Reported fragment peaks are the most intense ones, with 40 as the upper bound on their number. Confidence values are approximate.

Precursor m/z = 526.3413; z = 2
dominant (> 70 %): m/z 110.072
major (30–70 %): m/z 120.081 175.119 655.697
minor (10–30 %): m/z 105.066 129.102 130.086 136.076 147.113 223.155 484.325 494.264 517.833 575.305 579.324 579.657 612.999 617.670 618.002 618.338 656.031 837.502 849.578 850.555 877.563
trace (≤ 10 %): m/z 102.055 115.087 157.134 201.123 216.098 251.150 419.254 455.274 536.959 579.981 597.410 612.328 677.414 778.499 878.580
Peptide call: LANRIPIVR - very strong
Formula: C47H86N16O11
Share of listed intensity explained: 17%
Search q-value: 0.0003
Organism: Mus musculus
Fragment assignments: 175.119: y1, 484.325: y4, 877.563: b8, 517.833: prec-17^2, 778.499: b7, 455.274: b4, 597.410: y5, 157.134: a2

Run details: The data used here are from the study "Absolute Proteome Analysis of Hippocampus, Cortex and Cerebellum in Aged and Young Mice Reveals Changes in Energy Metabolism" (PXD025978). The biological material was derived from Mus musculus. Conditions of this sample: strain: C57BL/10J; extract: SDS lysate, MED FASP LysC and trypsin digest. Proteins were subjected to digestion with trypsin. Fragmentation was carried out by HCD, with Q Exactive HF as the instrument.